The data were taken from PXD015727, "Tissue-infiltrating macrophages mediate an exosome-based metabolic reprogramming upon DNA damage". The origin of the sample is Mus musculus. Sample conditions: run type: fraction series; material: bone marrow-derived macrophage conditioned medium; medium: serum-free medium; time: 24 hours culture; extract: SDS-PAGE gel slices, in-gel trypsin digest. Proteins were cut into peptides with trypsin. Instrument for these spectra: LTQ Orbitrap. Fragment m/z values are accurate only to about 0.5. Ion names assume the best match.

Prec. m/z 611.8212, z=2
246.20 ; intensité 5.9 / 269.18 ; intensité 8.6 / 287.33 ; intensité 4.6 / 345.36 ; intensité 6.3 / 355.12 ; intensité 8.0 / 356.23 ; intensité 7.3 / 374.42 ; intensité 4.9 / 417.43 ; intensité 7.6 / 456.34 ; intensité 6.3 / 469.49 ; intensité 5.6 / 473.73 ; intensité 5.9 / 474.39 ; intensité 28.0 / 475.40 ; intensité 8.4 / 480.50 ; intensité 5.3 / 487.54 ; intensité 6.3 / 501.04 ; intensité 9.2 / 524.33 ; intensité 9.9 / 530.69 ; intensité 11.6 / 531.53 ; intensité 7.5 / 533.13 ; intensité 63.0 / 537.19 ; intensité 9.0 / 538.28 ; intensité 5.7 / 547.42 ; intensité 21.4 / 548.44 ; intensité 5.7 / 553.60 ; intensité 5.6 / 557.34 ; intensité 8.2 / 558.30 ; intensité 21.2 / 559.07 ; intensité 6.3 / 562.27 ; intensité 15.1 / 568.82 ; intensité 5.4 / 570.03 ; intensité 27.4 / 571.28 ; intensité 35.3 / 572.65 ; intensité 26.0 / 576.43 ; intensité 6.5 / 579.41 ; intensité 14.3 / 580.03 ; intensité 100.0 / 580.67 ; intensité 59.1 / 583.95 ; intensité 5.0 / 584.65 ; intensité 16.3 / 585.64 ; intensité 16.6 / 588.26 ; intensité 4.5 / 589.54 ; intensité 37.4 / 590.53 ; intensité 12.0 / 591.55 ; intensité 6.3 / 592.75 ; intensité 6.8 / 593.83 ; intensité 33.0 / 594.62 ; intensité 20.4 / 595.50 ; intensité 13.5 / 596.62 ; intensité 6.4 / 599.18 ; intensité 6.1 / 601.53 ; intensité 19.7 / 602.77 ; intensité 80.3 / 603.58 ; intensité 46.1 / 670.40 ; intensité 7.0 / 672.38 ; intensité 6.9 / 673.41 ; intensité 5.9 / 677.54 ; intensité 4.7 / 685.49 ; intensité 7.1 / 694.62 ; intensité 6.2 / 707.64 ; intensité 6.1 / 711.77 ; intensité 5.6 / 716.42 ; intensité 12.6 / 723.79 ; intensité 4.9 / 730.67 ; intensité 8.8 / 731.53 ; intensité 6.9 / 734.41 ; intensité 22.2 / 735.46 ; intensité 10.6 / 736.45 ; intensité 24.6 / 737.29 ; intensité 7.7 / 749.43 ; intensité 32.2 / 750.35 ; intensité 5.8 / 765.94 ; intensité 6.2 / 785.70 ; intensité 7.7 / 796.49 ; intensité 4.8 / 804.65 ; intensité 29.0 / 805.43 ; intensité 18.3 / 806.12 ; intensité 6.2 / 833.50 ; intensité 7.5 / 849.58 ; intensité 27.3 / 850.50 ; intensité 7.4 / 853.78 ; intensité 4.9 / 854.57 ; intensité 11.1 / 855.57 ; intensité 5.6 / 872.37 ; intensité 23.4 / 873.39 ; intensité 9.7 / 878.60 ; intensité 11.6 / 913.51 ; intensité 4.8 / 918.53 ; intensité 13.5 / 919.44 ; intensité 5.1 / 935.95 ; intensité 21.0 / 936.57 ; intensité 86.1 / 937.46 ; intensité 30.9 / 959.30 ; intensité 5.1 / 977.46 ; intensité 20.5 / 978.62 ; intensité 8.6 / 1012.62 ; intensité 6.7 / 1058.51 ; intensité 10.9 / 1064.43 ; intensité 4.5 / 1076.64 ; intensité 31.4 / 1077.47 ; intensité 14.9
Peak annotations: 246.20: y2+, 269.18: b3-H2O+, 287.33: b3+, 345.36: y3+, 374.42: b4+, 456.34: y4-H2O+, 474.39: y4+, 475.40: y4+ isotope, 533.13: y9++, 589.54: y5+, 590.53: y5+ isotope, 602.77: p-H2O++, 736.45: y6+, 737.29: y6+ isotope, 749.43: b7+, 750.35: b7+ isotope, 849.58: y7+, 878.60: b8+, 918.53: y8-H2O+, 936.57: y8+, 937.46: y8+ isotope, 977.46: b9+, 978.62: b9+ isotope, 1058.51: b10-H2O+, 1076.64: b10+, 1077.47: b10+ isotope
Rank 1: GTKSLM(ox)DEVVK [99%]
Chemical formula: C51H91N13O19S
Theoretical neutral mass: 1221.6275 Da
Mass error: +0.3 ppm
Share of listed intensity explained: 38%
Cleavages seen: 9 of 10
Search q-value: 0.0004